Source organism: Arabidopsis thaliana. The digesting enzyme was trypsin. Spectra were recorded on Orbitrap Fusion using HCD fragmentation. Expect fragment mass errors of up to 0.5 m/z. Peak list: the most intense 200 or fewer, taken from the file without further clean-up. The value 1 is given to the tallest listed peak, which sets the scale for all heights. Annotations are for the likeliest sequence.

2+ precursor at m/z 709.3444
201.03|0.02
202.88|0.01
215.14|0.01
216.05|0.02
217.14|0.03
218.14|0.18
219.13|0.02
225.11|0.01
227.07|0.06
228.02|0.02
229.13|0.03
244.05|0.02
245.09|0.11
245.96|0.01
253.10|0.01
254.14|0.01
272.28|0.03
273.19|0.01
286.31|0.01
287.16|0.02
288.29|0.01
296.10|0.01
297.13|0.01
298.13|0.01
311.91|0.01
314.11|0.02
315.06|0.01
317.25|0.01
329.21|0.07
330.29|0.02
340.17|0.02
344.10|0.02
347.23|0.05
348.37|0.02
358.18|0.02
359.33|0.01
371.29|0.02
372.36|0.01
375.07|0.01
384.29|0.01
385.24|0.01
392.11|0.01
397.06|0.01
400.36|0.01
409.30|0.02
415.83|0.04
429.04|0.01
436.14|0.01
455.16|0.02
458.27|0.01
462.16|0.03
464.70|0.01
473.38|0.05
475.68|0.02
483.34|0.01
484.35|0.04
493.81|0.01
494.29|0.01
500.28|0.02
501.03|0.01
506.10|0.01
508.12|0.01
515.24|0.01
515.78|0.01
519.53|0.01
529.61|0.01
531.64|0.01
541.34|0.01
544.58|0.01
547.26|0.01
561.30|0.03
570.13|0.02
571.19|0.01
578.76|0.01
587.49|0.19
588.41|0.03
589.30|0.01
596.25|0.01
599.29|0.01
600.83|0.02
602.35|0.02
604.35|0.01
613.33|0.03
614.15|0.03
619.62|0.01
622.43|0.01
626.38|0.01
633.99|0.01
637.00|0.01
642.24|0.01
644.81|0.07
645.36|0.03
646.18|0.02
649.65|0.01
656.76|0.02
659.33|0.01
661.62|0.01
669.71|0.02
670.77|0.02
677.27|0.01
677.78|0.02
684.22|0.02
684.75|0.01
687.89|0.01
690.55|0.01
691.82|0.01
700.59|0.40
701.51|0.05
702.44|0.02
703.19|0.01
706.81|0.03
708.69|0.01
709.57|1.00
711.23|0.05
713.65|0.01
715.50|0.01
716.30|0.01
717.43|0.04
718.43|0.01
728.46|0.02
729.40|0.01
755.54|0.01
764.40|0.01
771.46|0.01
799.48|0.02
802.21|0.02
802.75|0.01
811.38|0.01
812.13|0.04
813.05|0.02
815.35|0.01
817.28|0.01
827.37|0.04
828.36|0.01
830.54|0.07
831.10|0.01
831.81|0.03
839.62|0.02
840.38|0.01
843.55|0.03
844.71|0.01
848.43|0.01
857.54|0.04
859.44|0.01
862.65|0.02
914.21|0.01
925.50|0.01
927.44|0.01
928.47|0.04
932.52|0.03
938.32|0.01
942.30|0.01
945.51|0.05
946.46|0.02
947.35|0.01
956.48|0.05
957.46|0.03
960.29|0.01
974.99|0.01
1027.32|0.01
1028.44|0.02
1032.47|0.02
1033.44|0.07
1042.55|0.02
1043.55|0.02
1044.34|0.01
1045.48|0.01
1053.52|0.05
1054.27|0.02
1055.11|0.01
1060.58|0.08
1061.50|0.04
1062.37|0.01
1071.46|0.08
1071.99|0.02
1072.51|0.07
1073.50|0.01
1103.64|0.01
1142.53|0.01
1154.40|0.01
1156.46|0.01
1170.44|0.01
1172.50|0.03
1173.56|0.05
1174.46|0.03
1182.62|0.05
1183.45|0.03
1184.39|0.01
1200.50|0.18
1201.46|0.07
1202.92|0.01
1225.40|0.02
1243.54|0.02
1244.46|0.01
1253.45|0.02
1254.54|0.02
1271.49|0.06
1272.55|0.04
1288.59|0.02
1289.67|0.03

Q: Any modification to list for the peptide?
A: No reportable modification.

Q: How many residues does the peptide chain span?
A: 12 amino acid residues.

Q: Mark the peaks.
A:
mz,ion
217.14,a2
218.14,y2
227.07,b2-H2O
245.09,b2
329.21,y3-H2O
340.17,b3-H2O
347.23,y3
358.18,b3
415.83,y7++
455.16,b4-H2O
462.16,y4
561.30,y5
587.49,y10++
644.81,y11++
700.59,parent-H2O++
717.43,y6
718.43,y6 isotope
830.54,y7
857.54,b7
945.51,y8
946.46,y8 isotope
956.48,b8
957.46,b8 isotope
1042.55,y9-H2O
1053.52,b9-H2O
1060.58,y9
1061.50,y9 isotope
1071.46,b9
1173.56,y10
1174.46,y10 isotope
1182.62,b10-H2O
1200.50,b10
1201.46,b10 isotope
1271.49,b11
1272.55,b11 isotope

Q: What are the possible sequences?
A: EDLDDLRVDEAK
ID confidence: 0.99

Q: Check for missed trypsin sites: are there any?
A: 1 altogether: after R7.

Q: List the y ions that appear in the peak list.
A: y2, y3, y4, y5, y6, y7, y8, y9, y10 and y11.

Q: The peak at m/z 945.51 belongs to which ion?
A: mz=945.51; ion=y8; description=the last 8 residues (DLRVDEAK), charge 1+

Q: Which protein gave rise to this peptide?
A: Pre-mRNA-splicing factor SLU7-B (SMP2, O23174), residues 197 to 208 (not unique: other genes encoding it, 1).